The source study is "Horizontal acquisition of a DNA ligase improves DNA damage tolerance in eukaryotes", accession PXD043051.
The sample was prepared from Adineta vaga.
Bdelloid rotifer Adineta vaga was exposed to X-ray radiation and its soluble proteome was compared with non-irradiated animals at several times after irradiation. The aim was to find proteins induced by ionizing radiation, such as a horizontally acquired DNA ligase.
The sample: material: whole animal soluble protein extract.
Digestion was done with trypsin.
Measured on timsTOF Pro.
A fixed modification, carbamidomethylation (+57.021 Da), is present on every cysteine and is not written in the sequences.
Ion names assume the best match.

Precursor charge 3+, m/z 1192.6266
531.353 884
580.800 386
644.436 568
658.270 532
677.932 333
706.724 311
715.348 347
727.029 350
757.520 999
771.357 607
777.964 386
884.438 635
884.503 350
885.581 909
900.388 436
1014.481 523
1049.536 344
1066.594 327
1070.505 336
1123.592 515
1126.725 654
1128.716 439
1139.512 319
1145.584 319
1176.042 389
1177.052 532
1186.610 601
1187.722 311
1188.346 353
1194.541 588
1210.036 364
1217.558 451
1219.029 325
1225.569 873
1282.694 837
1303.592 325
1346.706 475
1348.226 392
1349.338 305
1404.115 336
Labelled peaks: y5 at 531.35, y6 at 644.44, y7 at 757.52, y8 at 885.58, y10 at 1126.73, y14 2+ at 777.96, y20 2+ at 1123.59, y24 2+ at 1346.71, b6 at 658.27, b7 at 771.36, b8 at 884.44, b10 at 1070.51, b11 at 1217.56, b21 2+ at 1176.04, b22 2+ at 1225.57, prec-H2O 3+ at 1186.61
Candidates, best first:
  IDNADELLEGFLDGFKDENSQVQLQLLTAIVK [probable, 90%]
Modified residues: none | Elemental formula: C159H255N39O54 | Calculated mass: 3574.8407 Da | Share of listed intensity explained: 51% | Measured neutral mass: 3574.858 Da